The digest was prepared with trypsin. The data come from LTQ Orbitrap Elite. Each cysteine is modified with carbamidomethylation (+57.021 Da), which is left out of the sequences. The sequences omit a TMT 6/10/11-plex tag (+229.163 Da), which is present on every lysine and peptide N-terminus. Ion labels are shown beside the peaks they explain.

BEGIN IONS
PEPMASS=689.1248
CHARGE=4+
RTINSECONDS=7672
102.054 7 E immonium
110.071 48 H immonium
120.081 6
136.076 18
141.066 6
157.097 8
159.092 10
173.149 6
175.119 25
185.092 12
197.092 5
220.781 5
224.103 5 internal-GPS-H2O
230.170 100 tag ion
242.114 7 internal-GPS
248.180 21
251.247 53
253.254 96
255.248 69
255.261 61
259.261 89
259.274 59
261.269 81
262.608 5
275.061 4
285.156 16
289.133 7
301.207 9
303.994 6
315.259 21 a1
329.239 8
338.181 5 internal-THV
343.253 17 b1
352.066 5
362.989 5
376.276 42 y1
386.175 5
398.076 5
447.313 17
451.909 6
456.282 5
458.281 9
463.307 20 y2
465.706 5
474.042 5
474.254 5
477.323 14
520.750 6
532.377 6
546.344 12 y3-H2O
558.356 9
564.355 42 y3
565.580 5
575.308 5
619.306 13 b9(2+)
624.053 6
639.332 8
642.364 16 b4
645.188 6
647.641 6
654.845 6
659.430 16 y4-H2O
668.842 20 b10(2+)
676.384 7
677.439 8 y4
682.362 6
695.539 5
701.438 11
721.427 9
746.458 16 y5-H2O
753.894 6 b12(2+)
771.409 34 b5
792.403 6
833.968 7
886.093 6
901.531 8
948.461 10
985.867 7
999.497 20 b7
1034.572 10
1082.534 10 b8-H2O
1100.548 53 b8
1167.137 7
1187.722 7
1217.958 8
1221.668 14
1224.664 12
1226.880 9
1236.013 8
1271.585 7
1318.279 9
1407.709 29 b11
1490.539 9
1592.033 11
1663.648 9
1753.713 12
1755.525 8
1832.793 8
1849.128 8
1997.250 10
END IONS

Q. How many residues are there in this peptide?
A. The peptide is 22 residues long.

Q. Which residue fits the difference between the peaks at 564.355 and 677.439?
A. That is a gap of 113.084, so it matches leucine or isoleucine (L/I) (residue mass 113.084).

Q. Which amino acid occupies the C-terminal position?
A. K, that is, lysine.

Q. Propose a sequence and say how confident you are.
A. {"LPSDEPMTHVAVVTEGPSLTSK": "near certain, 99%"}

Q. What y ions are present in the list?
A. y1, y2, y3 and y4.

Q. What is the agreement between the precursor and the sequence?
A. Calculated m/z: 689.1253; error: -0.8 ppm.

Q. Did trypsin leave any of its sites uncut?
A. Count: 0.

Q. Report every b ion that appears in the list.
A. b1, b4, b5, b7, b8, b9, b10, b11 and b12.